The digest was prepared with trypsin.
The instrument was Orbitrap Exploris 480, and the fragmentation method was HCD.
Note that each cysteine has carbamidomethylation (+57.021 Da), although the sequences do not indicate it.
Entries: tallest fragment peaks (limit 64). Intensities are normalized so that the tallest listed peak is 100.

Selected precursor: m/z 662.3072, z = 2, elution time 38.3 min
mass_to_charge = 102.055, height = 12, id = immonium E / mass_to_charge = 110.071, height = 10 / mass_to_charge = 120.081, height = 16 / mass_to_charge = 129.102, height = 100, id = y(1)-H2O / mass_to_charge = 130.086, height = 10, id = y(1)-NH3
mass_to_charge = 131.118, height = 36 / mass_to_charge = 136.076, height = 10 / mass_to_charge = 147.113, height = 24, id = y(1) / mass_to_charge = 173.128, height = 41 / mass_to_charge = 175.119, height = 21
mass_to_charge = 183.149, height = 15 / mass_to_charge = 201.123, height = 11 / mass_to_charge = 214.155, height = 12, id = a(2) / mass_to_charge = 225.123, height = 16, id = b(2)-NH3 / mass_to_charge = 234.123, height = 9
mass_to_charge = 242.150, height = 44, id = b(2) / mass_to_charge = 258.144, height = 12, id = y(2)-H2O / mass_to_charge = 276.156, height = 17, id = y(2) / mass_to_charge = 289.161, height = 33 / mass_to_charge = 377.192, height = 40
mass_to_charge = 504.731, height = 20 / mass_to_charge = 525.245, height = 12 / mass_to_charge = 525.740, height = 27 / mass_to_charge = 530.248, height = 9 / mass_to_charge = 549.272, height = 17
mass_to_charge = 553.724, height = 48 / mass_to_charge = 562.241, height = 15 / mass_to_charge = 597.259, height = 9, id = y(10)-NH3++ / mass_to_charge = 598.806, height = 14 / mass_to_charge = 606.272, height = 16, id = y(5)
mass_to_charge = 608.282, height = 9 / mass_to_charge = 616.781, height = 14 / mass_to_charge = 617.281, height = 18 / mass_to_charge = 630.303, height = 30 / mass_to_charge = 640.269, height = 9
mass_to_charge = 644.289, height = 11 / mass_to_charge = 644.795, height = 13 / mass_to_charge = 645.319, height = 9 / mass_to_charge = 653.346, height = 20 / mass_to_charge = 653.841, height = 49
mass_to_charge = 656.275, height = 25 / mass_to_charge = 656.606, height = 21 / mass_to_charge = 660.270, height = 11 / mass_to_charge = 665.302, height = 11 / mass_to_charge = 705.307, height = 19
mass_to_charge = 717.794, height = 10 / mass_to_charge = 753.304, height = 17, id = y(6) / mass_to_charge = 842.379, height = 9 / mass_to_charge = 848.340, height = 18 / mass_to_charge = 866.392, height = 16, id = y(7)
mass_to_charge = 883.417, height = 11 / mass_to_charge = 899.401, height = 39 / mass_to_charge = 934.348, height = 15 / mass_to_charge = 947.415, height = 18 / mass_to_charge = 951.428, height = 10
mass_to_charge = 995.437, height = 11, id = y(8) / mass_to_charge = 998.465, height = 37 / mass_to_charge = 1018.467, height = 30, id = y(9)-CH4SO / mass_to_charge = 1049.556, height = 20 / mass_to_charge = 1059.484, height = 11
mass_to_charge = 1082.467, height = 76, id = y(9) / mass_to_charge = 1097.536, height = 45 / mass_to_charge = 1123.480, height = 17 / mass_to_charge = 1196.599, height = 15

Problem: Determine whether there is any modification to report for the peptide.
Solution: Yes, the peptide bears oxidation on M6.

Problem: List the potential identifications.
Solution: LQSELM(ox)SENEK
Match confidence: firm, 99%
Likely co-fragmented peptide: KVVVGHWQDEK, 2+, precursor 662.85. Ions: y(6) = 842.379 | y(7) = 899.401 | y(8) = 998.465 | b(9) = 1049.556 | y(9) = 1097.536 | y(10) = 1196.599